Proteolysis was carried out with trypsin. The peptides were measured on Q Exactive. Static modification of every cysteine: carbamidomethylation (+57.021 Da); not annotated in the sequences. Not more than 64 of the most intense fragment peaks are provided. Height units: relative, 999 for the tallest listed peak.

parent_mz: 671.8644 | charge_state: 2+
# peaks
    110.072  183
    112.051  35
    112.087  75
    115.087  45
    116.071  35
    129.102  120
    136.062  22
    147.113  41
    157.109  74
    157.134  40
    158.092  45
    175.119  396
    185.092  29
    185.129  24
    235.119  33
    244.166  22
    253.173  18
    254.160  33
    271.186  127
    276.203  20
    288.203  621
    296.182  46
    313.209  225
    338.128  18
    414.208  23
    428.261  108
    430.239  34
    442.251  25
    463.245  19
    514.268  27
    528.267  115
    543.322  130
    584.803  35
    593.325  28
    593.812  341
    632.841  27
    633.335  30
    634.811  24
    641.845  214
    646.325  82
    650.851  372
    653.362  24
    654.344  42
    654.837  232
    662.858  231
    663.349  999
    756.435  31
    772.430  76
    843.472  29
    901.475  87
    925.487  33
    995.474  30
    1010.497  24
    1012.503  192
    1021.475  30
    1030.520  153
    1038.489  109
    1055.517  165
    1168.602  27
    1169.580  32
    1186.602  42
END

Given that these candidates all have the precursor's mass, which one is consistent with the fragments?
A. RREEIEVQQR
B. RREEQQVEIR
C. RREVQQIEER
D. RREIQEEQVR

Option B: RREEQQVEIR. For the b and y ions, the match counts are 10 for A, 14 for B, 9 for C and 9 for D.

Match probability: 0.99
Annotation: 112.087 [imm(R-NH3)], 157.109 [y1-H2O], 158.092 [y1-NH3], 175.119 [y1], 288.203 [y2], 296.182 [b2-NH3], 313.209 [b2], 414.208 [b6(2+)], 442.251 [b3], 528.267 [b8(2+)], 584.803 [b9(2+)], 593.812 [y9(2+)], 662.858 [p-H2O(2+)], 663.349 [p-NH3(2+)], 772.430 [y6], 901.475 [y7], 1012.503 [y8-H2O], 1030.520 [y8], 1038.489 [b8-NH3], 1055.517 [b8], 1168.602 [b9], 1169.580 [y9-NH3], 1186.602 [y9]